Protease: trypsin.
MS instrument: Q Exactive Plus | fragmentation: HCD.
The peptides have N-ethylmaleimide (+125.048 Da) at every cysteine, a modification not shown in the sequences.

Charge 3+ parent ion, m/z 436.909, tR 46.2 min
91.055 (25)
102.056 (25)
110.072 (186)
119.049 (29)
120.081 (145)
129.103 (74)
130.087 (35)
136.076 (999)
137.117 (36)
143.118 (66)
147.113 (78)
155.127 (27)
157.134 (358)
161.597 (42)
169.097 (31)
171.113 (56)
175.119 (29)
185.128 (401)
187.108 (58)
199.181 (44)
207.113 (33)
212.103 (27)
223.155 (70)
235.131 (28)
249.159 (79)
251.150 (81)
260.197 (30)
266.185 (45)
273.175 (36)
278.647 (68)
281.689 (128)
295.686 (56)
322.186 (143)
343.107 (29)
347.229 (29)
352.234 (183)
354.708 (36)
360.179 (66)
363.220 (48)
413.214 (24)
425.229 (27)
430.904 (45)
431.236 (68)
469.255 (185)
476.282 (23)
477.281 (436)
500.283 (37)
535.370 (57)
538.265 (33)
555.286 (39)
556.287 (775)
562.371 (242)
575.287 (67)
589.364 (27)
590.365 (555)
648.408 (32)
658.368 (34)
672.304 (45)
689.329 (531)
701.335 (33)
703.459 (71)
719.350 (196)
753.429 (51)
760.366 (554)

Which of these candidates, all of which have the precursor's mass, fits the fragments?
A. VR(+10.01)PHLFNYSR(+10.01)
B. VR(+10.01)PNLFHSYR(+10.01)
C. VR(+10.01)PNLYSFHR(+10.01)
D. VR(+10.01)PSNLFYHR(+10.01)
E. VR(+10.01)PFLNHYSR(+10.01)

VR(+10.01)PNLYSFHR(+10.01), labeled C. Compare the matched b and y ions: 2 for A, 7 for B, 14 for C, 4 for D and 2 for E.

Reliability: 0.99
Assigned peaks: 110.072 (immonium H), 120.081 (immonium F), 136.076 (immonium Y), 161.597 (y2++), 185.128 (y1), 212.103 (int PN), 235.131 (y3++), 249.159 (b2-NH3), 266.185 (b2), 278.647 (y4++), 295.686 (b5++), 322.186 (y2), 360.179 (y5++), 430.904 (prec-H2O+++), 431.236 (prec-NH3+++), 469.255 (y3), 477.281 (b4), 556.287 (y4), 562.371 (a5), 575.287 (int PNLYS), 590.365 (b5), 701.335 (y5-H2O), 719.350 (y5), 753.429 (b6)